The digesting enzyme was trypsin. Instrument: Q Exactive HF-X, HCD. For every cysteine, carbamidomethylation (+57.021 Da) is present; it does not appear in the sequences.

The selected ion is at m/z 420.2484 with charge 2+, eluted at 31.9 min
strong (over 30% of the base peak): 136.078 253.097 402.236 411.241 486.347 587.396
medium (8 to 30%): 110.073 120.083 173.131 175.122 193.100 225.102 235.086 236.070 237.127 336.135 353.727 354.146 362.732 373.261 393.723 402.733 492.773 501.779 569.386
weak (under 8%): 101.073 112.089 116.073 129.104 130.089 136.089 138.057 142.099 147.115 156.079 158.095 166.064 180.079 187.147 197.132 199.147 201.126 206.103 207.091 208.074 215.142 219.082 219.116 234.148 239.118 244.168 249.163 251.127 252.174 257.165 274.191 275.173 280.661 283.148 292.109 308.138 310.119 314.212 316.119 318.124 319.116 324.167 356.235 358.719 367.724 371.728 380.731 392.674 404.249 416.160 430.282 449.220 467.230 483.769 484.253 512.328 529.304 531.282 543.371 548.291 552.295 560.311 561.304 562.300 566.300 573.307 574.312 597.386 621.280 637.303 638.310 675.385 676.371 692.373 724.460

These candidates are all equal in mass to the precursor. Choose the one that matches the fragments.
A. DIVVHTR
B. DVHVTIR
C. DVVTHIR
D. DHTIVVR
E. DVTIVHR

D, that is, DHTIVVR.

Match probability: 0.99
Labelled peaks:
| m/z | ion |
|---|---|
| 175.122 | y1 |
| 274.191 | y2 |
| 373.261 | y3 |
| 486.347 | y4 |
| 587.396 | y5 |
| 724.460 | y6 |
| 362.732 | y6++ |
| 253.097 | b2 |
| 354.146 | b3 |
| 467.230 | b4 |
| 566.300 | b5 |
| 158.095 | y1-NH3 |
| 257.165 | y2-NH3 |
| 356.235 | y3-NH3 |
| 569.386 | y5-H2O |
| 353.727 | y6-H2O++ |
| 235.086 | b2-H2O |
| 336.135 | b3-H2O |
| 449.220 | b4-H2O |
| 548.291 | b5-H2O |
| 225.102 | a2 |
| 411.241 | prec-H2O++ |
| 187.147 | int TI-CO |
| 197.132 | int TI-H2O |
| 199.147 | int VV |
| 215.142 | int TI |
| 239.118 | int HT |
| 314.212 | int TIV |
| 110.073 | imm H |
| 112.089 | imm R-NH3 |